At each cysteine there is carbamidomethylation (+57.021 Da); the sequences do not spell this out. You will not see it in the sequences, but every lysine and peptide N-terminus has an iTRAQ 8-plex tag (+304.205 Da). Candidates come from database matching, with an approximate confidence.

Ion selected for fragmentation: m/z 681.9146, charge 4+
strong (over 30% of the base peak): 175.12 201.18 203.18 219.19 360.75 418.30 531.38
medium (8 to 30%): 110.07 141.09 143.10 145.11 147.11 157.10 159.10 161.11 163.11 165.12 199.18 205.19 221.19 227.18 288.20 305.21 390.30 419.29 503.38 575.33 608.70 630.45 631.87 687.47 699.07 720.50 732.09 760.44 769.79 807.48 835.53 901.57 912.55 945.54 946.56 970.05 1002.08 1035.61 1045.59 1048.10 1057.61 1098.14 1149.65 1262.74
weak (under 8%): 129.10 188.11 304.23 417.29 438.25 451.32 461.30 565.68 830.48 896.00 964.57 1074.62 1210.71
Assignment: LLVGVDEKLNAEDIKR
Estimated probability: 99%
Next best: nothing close
PTMs: only the fixed ones
Monoisotopic mass: 2723.6313 Da
Precursor mass error: -0.8 ppm
Intensity explained: 54%
Cleavages seen: 14 of 15
Marked peaks: b_1 418.30 | b_2 531.38 | y_3 2+ 360.75 | y_1 175.12 | y_10 3+ 608.70 | b_3 630.45 | b_4 687.47 | whole tag 305.21 | y_8 2+ 631.87 | b_6 901.57 | y_3 720.50 | y_14 3+ 732.09 | y_7 1149.65 | b_1 13C 419.29 | y_13 2+ 1048.10 | y_6 1035.61 | y_7 2+ 575.33 | a_2 503.38 | y_13 3+ 699.07 | y_15 3+ 769.79 | a_1 390.30 | y_4 835.53 | int VG 157.10 | y_11 2+ 970.05 | y_8 1262.74 | y_10 2+ 912.55 | y_5-H2O 946.56 | y_9 3+ 565.68 | y_5 964.57 | int VG-CO 129.10

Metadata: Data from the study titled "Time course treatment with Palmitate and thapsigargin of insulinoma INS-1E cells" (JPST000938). The biological source of the sample is Rattus rattus. The sample: material: INS-1E insulinoma cells; strain: INS-1E. The sample was digested using trypsin. For these measurements the instrument was LTQ Orbitrap Velos and fragmentation was done by HCD.